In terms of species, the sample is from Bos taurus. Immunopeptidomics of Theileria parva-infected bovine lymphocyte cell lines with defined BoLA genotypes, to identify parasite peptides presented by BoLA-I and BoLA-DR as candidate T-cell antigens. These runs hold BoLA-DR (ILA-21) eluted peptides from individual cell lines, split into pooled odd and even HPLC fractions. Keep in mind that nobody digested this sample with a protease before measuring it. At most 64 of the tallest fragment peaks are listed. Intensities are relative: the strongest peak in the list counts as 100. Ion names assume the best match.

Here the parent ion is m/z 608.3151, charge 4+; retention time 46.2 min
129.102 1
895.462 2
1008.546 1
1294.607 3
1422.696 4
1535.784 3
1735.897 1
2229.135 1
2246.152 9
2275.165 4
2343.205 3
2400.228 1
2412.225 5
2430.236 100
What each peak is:
b8 895.462
b9 1008.546
y10 1294.607
y11 1422.696
y12 1535.784
y14 1735.897
y18-NH3 2229.135
y18 2246.152
b19 2275.165
y19 2343.205
prec 2430.236
First choice: SPPRQESIIKYELLYREGDH (confidence 90%)
Mods: none; Formula: C108H168N30O34; Mass error: -1.1 ppm; Share of listed intensity explained: 95%; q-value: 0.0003; Protein: protein-tyrosine-phosphatase (PTPRS, E1BIU8); Position in protein: 597-616; Residues whose order the peaks leave open: P3-E6, S7-I8, Y11-D19